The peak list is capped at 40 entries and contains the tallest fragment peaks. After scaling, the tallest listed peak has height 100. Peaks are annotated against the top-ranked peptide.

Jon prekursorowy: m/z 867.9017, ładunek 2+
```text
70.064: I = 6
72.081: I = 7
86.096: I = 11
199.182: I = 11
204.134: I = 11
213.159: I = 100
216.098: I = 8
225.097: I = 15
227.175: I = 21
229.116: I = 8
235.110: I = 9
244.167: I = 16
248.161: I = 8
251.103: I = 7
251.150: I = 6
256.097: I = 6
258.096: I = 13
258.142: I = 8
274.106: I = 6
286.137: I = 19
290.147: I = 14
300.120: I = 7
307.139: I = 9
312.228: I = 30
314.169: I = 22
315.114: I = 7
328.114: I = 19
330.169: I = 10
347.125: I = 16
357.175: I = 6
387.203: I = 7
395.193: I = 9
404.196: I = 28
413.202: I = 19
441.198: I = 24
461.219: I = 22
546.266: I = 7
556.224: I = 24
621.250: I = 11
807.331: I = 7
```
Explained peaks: [(86.096, "imm. L/I"), (290.147, "y2+"), (300.120, "a3+"), (328.114, "b3+"), (413.202, "a4+"), (441.198, "b4+"), (546.266, "y4+"), (556.224, "b5+")]
Match: [Gln->pyro-Glu]-QDTLDASLQSFQQDR (90%)
Calculated mass: 1733.7857 Da
Cleavages seen: 5 of 14
Measured neutral mass: 1733.789 Da
Stretches of unproven order: Q1-T3, A6-F11, D14-R15

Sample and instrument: Experimental condition: extract: tryptic peptide digest. Proteins were subjected to digestion with trypsin. The spectra were recorded on timsTOF HT.